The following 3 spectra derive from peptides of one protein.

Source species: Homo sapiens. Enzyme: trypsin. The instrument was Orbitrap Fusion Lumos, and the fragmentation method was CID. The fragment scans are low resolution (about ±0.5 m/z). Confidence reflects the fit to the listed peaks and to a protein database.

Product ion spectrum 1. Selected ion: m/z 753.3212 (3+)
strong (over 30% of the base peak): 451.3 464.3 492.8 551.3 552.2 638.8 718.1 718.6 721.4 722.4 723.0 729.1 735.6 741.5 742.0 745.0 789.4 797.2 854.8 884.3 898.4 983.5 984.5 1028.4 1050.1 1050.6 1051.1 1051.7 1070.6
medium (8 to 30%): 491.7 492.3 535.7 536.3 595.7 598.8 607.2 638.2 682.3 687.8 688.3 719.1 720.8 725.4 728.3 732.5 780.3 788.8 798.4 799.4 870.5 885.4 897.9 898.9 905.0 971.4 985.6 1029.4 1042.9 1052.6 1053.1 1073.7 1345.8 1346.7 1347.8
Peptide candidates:
1. (tmtpro)-YLEC(cam)ISC(cam)GSSDMSC(cam)ER - confident, 99%
Annotated peaks:
464.3	y3
551.3	y4
682.3	y5
797.2	y6
884.3	y7
971.4	y8
1028.4	y9
638.2	y11(2+)
870.5	b4
983.5	b5
1070.6	b6
688.3	b9(2+)
788.8	b11(2+)
854.8	b12(2+)
897.9	b13(2+)
722.4	b10-H2O(2+)
552.2	y4+i
798.4	y6+i
984.5	b5+i
1029.4	y9+i

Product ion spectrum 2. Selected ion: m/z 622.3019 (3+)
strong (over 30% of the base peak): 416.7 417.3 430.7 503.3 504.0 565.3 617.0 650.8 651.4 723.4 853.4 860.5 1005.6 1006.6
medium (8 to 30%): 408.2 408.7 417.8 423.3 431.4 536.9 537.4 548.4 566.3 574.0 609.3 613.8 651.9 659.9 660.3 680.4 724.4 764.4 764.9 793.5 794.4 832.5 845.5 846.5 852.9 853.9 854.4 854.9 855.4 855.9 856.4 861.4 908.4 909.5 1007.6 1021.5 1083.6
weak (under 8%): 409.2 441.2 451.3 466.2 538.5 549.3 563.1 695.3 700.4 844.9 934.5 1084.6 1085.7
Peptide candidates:
1. (tmtpro)-SGC(cam)NHPDLDVQYR - confident, 99%
Annotated peaks:
466.2	y3
565.3	y4
680.4	y5
793.5	y6
908.4	y7
1005.6	y8
503.3	y8(2+)
609.3	b3
723.4	b4
860.5	b5
430.7	b5(2+)
536.9	b7(2+)
650.8	b9(2+)
764.4	b11(2+)
832.5	a5
724.4	b4+i
794.4	y6+i
861.4	b5+i

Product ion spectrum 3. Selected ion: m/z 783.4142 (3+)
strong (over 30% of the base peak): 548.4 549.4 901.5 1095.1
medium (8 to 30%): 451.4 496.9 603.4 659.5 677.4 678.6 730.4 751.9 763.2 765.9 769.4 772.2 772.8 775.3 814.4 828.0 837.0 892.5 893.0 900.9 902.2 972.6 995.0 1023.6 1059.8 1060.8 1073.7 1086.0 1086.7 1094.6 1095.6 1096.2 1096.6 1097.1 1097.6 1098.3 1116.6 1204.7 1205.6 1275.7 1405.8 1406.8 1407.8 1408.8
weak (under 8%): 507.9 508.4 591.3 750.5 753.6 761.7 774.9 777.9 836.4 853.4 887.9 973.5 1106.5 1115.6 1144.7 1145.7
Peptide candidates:
1. (tmtpro)-GPMNQC(cam)LVATGTHEPK(tmtpro) - confident, 99%
Annotated peaks:
451.4	y1
548.4	y2
677.4	y3
972.6	y6
1073.7	y7
1144.7	y8
1204.7	b8
1275.7	b9
836.4	b13(2+)
900.9	b14(2+)
659.5	y3-H2O
814.4	y4 or b5-H2O
549.4	y2+i
973.5	y6+i

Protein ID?
Urokinase plasminogen activator surface receptor (PLAUR, Q03405).

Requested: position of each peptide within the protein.
YLECISCGSSDMSCER (114-129), GPMNQCLVATGTHEPK (239-254), SGCNHPDLDVQYR (291-303).

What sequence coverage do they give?
They cover 45 of 335 residues (13%).